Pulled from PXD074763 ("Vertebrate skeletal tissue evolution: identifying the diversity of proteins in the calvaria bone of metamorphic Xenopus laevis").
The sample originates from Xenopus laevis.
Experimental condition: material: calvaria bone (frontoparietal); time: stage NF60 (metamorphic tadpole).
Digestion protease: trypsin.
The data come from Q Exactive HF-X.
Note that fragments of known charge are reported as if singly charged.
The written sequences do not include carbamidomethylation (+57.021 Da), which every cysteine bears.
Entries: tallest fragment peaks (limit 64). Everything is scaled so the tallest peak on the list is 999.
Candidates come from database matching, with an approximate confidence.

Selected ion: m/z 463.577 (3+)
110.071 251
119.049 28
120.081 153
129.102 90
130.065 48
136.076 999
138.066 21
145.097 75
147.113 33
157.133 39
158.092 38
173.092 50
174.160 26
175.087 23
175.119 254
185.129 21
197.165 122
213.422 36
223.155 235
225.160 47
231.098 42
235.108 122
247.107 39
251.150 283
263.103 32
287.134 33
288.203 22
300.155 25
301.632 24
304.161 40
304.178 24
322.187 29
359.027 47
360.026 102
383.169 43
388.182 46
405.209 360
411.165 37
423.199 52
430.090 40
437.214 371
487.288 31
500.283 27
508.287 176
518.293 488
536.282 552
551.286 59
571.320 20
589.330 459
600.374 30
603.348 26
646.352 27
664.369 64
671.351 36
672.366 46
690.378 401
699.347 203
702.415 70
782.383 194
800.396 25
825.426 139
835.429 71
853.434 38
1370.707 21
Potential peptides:
  HIADVYTALTER: almost certain
Mods: none; Chemical formula: C61H97N17O20; Calculated mass: 1387.7096 Da; Share of listed intensity explained: 78%; Bond coverage: 10 of 11; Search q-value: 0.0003; Precursor neutral mass: 1387.709 Da; Order not shown by the fragments: H1-I2
Peak labels: immonium H (110.071), immonium Y (136.076), internal TA-CO (145.097), internal IA-CO (157.133), y1-NH3 (158.092), internal TA (173.092), y1 (175.119), internal IA (185.129), a2 (223.155), internal TE (231.098), b2 (251.150), y2-NH3 (287.134), internal IAD (300.155), y2 (304.161), b3-H2O (304.178), b3 (322.187), y3-NH3 (388.182), y3 (405.209), b4 (437.214), y4-H2O (500.283), a5 (508.287), y4 (518.293), b5 (536.282), y5-H2O (571.320), y5 (589.330), a6 (671.351), y6-H2O (672.366), y6 (690.378), b6 (699.347), b7-H2O (782.383), b7 (800.396), y7-H2O (835.429), y7 (853.434)